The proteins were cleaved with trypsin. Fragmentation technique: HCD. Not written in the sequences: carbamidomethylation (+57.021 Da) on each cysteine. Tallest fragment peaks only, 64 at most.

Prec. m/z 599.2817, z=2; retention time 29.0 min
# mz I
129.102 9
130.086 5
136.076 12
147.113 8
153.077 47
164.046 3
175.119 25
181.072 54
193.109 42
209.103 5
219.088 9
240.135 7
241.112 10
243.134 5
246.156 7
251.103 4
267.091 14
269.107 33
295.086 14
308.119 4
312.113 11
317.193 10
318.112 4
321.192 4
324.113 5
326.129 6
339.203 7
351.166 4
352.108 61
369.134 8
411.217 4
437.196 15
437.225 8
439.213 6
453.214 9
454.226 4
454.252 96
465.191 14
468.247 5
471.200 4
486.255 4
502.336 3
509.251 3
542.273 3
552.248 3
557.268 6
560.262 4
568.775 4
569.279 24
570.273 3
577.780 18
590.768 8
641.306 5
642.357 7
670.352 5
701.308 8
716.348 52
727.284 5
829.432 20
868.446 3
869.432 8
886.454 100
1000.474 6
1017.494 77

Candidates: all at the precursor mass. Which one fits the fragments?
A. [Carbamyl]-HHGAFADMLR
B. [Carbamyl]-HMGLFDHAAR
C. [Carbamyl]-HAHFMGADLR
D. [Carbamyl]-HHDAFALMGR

B ([Carbamyl]-HMGLFDHAAR). Number of matched b and y ions: 4 for A, 13 for B, 4 for C and 4 for D.

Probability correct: 0.99
Fragment matches:
* 175.119 = y1 +R
* 246.156 = y2 +A
* 317.193 = y3 +A
* 454.252 = y4 +H
* 569.279 = y5 +D
* 716.348 = y6 +F
* 829.432 = y7 +L
* 886.454 = y8 +G
* 1017.494 = y9 +M
* 509.251 = y9++
* 181.072 = b1 +[Carbamyl]-H
* 312.113 = b2 +M
* 369.134 = b3 +G
* 437.225 = y4-NH3
* 552.248 = y5-NH3
* 868.446 = y8-H2O
* 869.432 = y8-NH3
* 1000.474 = y9-NH3
* 153.077 = a1
* 590.768 = precursor-NH3++
* 209.103 = int HA
* 471.200 = int FDHA